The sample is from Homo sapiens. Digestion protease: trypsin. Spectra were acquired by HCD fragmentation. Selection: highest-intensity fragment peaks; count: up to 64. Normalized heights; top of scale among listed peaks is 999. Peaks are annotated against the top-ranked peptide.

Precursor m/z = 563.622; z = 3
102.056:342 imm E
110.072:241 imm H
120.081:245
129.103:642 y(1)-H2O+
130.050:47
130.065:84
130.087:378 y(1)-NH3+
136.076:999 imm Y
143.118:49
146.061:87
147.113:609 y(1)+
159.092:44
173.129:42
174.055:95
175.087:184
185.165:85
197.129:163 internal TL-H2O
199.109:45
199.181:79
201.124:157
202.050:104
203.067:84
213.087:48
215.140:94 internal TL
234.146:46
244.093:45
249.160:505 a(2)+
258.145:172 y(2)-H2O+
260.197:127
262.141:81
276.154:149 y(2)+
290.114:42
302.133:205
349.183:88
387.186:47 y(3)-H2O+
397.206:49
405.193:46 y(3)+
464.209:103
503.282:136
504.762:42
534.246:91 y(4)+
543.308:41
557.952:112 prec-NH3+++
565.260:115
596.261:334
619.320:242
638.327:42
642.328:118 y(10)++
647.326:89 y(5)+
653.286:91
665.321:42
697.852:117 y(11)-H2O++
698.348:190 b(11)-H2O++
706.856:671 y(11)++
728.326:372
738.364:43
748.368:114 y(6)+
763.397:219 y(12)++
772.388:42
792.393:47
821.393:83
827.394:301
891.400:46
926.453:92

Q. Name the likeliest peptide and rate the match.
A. YIEERLHTLEEEK [0.99]

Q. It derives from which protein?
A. Structural maintenance of chromosomes protein 3 (SMC3, Q9UQE7), residues 195 to 207.

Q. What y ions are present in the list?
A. y1, y2, y3, y4, y5, y6, y10, y11 and y12.

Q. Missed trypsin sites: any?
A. 1, after R5.